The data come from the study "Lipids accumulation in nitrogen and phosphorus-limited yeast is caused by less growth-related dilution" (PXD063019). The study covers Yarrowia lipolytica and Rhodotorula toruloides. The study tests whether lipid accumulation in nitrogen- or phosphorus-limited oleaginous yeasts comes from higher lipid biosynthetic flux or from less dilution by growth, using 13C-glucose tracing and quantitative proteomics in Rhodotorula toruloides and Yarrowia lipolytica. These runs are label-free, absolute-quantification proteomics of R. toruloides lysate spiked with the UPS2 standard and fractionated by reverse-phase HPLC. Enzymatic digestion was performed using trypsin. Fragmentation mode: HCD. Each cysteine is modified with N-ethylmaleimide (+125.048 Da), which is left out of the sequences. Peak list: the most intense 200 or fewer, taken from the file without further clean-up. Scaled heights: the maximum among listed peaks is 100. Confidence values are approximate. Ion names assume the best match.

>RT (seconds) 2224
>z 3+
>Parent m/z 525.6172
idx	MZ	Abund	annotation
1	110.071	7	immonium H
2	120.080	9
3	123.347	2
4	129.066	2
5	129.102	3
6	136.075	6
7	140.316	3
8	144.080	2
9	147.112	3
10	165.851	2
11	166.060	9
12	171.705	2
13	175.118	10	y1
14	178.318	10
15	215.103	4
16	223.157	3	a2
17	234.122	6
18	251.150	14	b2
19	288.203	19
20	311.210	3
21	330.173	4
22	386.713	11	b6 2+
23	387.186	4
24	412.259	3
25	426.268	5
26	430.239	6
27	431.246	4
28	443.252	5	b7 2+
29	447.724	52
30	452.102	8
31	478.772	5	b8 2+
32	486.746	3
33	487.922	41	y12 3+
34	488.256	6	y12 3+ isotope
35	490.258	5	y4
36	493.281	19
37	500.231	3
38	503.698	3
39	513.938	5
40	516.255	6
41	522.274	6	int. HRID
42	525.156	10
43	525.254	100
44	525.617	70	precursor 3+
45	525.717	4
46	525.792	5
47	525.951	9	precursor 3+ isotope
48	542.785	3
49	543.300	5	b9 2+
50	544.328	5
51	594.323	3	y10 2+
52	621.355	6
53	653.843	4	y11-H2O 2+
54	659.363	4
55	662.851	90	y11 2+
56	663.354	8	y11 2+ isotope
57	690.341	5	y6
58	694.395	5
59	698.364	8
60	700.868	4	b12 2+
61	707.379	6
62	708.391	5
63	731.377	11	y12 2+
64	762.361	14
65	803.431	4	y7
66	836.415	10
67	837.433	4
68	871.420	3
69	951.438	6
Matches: {"IHHRIDIAELSDR": "99%"}
PTMs: none; Molecular formula: C67H111N23O21; Calculated mass: 1573.8325 Da; Precursor mass error: -1.7 ppm; Explained intensity: 44%; Bond coverage: 8 of 12; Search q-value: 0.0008; Neutral mass: 1573.830 Da